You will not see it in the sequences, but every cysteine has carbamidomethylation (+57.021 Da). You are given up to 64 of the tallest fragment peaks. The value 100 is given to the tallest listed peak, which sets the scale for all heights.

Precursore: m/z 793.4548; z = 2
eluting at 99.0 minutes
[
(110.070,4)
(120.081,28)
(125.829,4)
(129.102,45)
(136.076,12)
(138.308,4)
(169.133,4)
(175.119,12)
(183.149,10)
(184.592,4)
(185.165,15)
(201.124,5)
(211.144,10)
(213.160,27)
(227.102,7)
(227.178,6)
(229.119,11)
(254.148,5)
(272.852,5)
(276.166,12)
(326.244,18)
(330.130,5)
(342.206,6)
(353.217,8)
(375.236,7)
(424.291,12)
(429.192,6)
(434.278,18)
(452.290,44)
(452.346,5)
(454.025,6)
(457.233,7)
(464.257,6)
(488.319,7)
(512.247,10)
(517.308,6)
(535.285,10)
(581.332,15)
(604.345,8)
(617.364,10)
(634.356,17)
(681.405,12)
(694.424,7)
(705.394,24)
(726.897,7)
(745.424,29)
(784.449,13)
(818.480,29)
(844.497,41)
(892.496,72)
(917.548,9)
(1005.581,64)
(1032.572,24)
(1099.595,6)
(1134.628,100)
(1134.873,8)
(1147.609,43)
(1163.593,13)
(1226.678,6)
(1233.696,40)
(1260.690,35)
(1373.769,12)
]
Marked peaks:
y1 +R	175.119
y2 +T	276.166
y3 +V	375.236
y4 +I	488.319
y5 +E	617.364
y6 +Q	745.424
y7 +F	892.496
y8 +L	1005.581
y9 +E	1134.628
y10 +V	1233.696
y11(2+) +K	681.405
b3 +[-17.0265]-QLK	353.217
b4 +V	452.290
b5 +E	581.332
b6 +L	694.424
b4-H2O	434.278
a4	424.291
parent-H2O(2+)	784.449
int. IV-CO	185.165
int. VT	201.124
int. IV	213.160
int. VE	229.119
int. VEL	342.206
imm F	120.081
Plausible peptides:
1. [-17.0265]-QLKVELFQEIVTR: 0.99
Modified residues: cyclisation to pyroglutamate on the N-terminus
Monoisotopic mass: 1584.8875 Da
Share of listed intensity explained: 54%
Bonds covered: 11 of 12
From protein: Rhoptry neck protein RON5 (RON5, S8ERS3)
Protein positions: 552-564
Species: Toxoplasma gondii
Precursor neutral mass: 1584.895 Da

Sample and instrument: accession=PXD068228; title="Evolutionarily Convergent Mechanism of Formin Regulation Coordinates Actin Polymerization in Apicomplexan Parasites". The material is from Toxoplasma gondii ME49. Experimental condition: strain: ME49; extract: in-gel tryptic digest. The protease used was trypsin. Data acquired on Orbitrap Eclipse.